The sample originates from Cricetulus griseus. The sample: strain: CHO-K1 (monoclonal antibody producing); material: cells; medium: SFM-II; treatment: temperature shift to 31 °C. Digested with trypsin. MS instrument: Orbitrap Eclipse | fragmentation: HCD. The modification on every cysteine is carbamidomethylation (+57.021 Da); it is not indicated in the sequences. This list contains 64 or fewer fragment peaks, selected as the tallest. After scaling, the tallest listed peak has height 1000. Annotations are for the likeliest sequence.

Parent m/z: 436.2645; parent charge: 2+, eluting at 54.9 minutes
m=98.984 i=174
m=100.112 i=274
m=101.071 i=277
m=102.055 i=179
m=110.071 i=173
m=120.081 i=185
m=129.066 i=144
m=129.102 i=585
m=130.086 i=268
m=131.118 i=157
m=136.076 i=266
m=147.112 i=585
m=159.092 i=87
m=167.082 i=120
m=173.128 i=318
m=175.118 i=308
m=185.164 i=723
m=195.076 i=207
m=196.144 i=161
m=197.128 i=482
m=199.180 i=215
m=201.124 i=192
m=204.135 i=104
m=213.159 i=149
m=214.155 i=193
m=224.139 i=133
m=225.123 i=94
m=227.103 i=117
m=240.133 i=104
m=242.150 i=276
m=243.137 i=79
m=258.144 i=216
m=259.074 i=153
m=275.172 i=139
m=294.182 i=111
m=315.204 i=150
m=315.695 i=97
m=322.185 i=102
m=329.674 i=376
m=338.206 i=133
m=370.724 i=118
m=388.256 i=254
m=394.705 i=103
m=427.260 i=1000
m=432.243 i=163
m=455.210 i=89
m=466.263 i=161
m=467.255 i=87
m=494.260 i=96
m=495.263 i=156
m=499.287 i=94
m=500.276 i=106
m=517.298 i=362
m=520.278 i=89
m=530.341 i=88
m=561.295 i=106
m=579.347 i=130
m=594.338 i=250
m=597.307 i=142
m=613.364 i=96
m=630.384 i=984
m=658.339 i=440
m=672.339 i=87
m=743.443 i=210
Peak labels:
147.112 y1 +K
275.172 y2 +Q
388.256 y3 +L
517.298 y4 +E
630.384 y5 +L
315.695 y5^2
242.150 b2 +QL
129.102 y1-H2O
130.086 y1-NH3
258.144 y2-NH3
499.287 y4-H2O
500.276 y4-NH3
224.139 b2-H2O
225.123 b2-NH3
338.206 b3-NH3
466.263 b4-H2O
579.347 b5-H2O
101.071 a1
214.155 a2
427.260 parent-H2O^2
102.055 immonium E
Proposed peptide: QLLELQK
Probability correct: 0.85
Runners-up: QLLEIQK (0.10)
The I/L forms fit the peaks equally well.
Chemical formula: C39H70N10O12
Intensity explained: 44%
Bonds covered: 5 of 6
Residues the ladder does not order: Q1-L2